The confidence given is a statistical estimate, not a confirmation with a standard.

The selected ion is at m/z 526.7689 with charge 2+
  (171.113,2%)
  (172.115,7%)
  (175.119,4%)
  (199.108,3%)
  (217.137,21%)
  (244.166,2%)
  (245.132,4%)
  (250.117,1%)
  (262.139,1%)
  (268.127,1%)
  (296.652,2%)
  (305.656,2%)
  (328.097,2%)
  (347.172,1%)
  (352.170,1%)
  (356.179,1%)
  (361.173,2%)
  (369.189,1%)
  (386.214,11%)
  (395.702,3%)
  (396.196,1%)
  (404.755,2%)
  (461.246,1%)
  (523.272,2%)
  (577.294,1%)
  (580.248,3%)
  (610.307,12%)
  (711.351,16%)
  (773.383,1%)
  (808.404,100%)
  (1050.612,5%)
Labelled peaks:
* 175.119 = y1
* 386.214 = y3
* 523.272 = y4
* 262.139 = y4²⁺
* 610.307 = y5
* 305.656 = y5²⁺
* 711.351 = y6
* 356.179 = y6²⁺
* 808.404 = y7
* 461.246 = y8²⁺
* 245.132 = b2
* 369.189 = y3-NH3
* 296.652 = y5-H2O²⁺
* 347.172 = y6-H2O²⁺
* 395.702 = y7-H2O²⁺
* 396.196 = y7-NH3²⁺
* 217.137 = a2
* 171.113 = int(PT-CO)
* 199.108 = int(PT)
Leading candidate: MLPTSHPNR
P(correct): 99%
PTMs: none | Elemental formula: C44H73N15O13S | Calculated monoisotopic mass: 1051.5233 Da | Explained intensity: 87% | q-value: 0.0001 | Neutral mass: 1051.523 Da

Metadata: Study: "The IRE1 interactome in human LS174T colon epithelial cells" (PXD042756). Derived from Homo sapiens. Sample conditions: strain: LS174T; material: colon epithelial cell line. Peptides were produced with trypsin as the protease. The experiment used Q Exactive as its mass spectrometer. Multiply charged fragments may be listed at their singly charged m/z, since the data were charge-deconvoluted.